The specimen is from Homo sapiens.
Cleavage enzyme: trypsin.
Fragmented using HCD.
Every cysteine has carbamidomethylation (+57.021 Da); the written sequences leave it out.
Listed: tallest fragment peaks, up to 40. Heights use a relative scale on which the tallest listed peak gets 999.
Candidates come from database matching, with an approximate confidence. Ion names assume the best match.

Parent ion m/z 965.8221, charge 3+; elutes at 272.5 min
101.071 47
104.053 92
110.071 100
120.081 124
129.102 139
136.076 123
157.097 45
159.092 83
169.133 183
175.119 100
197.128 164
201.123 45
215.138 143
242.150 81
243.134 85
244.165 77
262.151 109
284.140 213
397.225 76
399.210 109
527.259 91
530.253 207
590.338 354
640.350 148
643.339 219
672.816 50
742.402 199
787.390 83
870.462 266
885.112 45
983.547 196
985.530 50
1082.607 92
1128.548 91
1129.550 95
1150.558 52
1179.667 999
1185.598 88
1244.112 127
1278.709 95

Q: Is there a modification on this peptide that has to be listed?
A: None to report.

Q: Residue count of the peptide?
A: 26 residues.

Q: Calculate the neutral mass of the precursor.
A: (m/z − 1.00728) × 3 = 2894.444 Da.

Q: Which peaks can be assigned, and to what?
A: 175.119 y1 +R; 262.151 y2 +S; 399.210 y3 +H; 530.253 y4 +M; 643.339 y5 +I; 742.402 y6 +V; 870.462 y7 +Q; 983.547 y8 +L; 1082.607 y9 +V; 1179.667 y10 +P; 590.338 y10^2; 1128.548 y20^2; 157.097 b2 +VG; 527.259 b5 +SPW; 640.350 b6 +I; 129.102 a2; 169.133 VP-28 internal; 197.128 VP internal; 242.150 LQ internal; 284.140 PW internal; 397.225 PWI internal; 101.071 imm(Q); 104.053 imm(M); 110.071 imm(H); 159.092 imm(W)

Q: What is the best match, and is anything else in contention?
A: VGSPWIDQMTQTASDVPVLQVIMHSR
Match confidence: 0.99

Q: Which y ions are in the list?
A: y1, y2, y3, y4, y5, y6, y7, y8, y9, y10 and y20.